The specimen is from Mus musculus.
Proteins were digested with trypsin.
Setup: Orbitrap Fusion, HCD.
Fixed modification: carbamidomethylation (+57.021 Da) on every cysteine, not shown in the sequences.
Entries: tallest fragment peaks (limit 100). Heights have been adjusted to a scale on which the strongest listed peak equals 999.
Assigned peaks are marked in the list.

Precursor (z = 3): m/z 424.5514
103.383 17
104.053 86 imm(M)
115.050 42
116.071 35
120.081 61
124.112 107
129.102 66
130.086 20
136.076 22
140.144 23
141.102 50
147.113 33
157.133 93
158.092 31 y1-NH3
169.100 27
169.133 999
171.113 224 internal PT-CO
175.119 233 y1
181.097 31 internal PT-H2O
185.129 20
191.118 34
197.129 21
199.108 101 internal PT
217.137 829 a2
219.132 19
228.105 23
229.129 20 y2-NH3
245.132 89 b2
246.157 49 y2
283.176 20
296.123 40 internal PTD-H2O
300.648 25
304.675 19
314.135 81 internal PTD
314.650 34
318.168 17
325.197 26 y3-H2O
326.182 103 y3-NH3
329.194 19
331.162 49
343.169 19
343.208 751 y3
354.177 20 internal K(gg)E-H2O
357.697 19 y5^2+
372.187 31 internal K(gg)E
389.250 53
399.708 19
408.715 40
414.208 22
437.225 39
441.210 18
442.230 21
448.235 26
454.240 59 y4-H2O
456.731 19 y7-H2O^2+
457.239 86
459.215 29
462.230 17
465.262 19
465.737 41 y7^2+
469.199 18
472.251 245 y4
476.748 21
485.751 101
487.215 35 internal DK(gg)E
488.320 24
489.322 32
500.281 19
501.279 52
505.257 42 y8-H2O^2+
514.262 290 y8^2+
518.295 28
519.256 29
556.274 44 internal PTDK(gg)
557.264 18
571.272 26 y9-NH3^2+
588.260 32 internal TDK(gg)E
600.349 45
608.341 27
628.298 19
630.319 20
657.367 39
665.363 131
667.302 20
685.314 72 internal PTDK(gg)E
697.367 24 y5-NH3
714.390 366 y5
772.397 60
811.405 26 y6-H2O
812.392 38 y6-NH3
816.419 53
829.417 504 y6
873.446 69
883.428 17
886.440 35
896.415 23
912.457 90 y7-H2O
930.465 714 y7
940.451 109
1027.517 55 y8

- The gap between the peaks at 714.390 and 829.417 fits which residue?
  For a gap of 115.027, the match is aspartate (D), with residue mass 115.027.

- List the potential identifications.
  IMPTDK(gg)EPAR 99%

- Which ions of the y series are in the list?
  y1, y2, y3, y4, y5, y6, y7 and y8.

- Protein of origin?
  Sodium-coupled neutral amino acid transporter 3 (Slc38a3, Q9DCP2), residues 456 to 465.